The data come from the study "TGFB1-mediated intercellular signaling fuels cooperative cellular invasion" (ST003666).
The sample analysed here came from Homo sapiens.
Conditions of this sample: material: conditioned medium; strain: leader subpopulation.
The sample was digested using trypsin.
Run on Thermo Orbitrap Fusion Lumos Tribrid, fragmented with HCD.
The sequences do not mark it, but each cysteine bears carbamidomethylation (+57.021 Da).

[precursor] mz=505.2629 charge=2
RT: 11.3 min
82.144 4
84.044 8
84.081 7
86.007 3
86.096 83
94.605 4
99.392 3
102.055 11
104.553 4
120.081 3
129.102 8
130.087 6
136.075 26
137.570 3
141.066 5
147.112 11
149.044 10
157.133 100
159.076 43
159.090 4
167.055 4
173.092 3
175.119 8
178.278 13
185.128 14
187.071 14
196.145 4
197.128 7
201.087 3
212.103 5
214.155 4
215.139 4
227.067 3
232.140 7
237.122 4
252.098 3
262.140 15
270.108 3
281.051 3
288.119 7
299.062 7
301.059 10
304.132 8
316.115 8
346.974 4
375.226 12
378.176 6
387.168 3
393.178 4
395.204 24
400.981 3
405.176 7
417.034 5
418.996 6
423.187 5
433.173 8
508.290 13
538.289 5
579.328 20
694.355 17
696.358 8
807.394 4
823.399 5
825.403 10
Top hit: AIEGTYIDK (very high)
Mods: none
Chemical formula: C45H72N10O16
Calculated monoisotopic mass: 1008.5128 Da
Explained intensity: 59%
Cleavages seen: 6 of 8
Source protein: Small ribosomal subunit protein uS17 (RPS11, P62280)
Organism: Homo sapiens
Observed mass: 1008.511 Da
Order not shown by the fragments: A1-I2, G4-T5
What each peak is: imm E-H2O 84.044; imm K-NH3 84.081; imm L/I 86.096; imm E 102.055; y1-H2O+ 129.102; y1-NH3+ 130.087; imm Y 136.075; internal GT-H2O 141.066; y1+ 147.112; a2+ 157.133; internal GT 159.076; b2+ 185.128; internal EG 187.071; y2+ 262.140; internal EGT-H2O 270.108; internal EGT 288.119; y3+ 375.226; y4+ 538.289; y6+ 696.358; y7-H2O+ 807.394; y7+ 825.403